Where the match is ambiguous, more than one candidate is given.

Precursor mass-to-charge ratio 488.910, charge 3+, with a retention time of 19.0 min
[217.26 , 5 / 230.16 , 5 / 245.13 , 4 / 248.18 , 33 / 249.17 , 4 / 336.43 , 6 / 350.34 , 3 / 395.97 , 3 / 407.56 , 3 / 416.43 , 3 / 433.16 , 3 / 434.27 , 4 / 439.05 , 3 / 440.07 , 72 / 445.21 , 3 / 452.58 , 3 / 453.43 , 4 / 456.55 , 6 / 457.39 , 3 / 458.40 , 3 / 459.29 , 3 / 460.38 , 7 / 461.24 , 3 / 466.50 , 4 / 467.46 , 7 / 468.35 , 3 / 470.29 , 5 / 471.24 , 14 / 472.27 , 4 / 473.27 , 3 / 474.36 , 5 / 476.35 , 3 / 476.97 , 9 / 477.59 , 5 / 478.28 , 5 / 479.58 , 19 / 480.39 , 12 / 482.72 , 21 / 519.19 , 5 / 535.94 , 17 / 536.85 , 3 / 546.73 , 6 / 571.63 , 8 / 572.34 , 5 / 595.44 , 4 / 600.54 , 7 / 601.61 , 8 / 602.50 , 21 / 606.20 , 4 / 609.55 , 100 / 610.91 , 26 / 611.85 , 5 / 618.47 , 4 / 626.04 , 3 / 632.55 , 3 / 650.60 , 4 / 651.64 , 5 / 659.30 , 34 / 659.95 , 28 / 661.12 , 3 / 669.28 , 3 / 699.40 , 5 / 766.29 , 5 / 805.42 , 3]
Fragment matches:
mz,ion
248.18,y2+ +TK
476.97,y4+ +ND
606.20,y5+ +E
766.29,y6+ +C[Carbamidomethyl]
482.72,y8++ +VV
610.91,y10++ +QK
659.30,y11++ +P
440.07,y11+++
245.13,b2+ +FP
699.40,b6+
609.55,b10++
What it could be: {"FPQKVVC[Carbamidomethyl]ENDTK": "99%"}
Chemical formula: C63H101N17O21S | Monoisotopic mass: 1463.7079 Da | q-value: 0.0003 | Specificity: one end was not made by the enzyme | Residues the ladder does not order: Q3-K4, N9-D10, T11-K12

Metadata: Experimental condition: run type: standard; material: synthetic tryptic peptide pool. Acquired on Orbitrap Fusion ETD with CID. MS2 resolution: low (0.5 m/z tolerance). No biological sample was used; the peptides were synthesised.